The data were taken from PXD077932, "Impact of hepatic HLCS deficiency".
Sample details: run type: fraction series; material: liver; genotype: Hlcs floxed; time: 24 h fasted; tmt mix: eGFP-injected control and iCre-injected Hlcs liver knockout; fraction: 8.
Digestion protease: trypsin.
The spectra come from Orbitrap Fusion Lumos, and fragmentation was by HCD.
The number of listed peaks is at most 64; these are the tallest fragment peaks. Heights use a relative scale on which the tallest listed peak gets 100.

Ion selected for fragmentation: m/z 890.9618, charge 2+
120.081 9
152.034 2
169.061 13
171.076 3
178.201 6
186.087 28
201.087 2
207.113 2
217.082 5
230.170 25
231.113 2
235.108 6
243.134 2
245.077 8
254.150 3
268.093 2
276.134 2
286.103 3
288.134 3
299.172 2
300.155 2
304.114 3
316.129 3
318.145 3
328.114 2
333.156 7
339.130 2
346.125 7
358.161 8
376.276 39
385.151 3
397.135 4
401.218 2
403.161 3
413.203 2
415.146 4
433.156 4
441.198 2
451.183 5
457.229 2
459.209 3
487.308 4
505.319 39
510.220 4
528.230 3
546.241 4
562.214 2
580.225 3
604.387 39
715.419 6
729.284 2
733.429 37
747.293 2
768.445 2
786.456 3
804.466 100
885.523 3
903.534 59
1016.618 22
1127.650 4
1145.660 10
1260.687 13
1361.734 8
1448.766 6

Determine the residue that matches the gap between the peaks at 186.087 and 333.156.
That is a gap of 147.069, so it matches phenylalanine (F) (residue mass 147.068).

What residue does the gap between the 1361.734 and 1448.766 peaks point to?
Spacing 87.032 -> serine (S), residue mass 87.032.

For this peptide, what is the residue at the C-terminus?
That is lysine (K).

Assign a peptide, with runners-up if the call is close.
GQFSTDELVAEVEK[+229.1629]
Confidence in the match: 0.99

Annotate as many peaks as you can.
- 376.276: y1
- 505.319: y2
- 604.387: y3
- 733.429: y4
- 804.466: y5
- 903.534: y6
- 1016.618: y7
- 1145.660: y8
- 1260.687: y9
- 1361.734: y10
- 1448.766: y11
- 186.087: b2
- 333.156: b3
- 487.308: y2-18
- 715.419: y4-18
- 786.456: y5-18
- 885.523: y6-18
- 1127.650: y8-18
- 169.061: b2-17
- 316.129: b3-17
- 403.161: b4-17
- 747.293: b7-18
- 201.087: internal-AE
- 207.113: internal-FS-28
- 217.082: internal-TD
- 235.108: internal-FS
- 243.134: internal-EL
- 245.077: internal-DE
- 276.134: internal-QF
- 286.103: internal-STD-18
- 300.155: internal-VAE
- 304.114: internal-STD
- 328.114: internal-TDE-18
- 346.125: internal-TDE
- 358.161: internal-DEL
- 433.156: internal-STDE
- 451.183: internal-FSTD
- 457.229: internal-DELV
- 459.209: internal-TDEL
- 120.081: immonium F
- 230.170: cleaved tag

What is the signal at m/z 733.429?
The ion at m/z 733.429 is y4, corresponding to the last 4 residues (EVEK), charge 1+.

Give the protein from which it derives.
Clathrin heavy chain 1 (Cltc, Q68FD5), residues 838 to 851 (shared; other genes: 1).

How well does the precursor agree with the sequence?
The theoretical m/z is 890.9620, which gives an error of -0.2 ppm.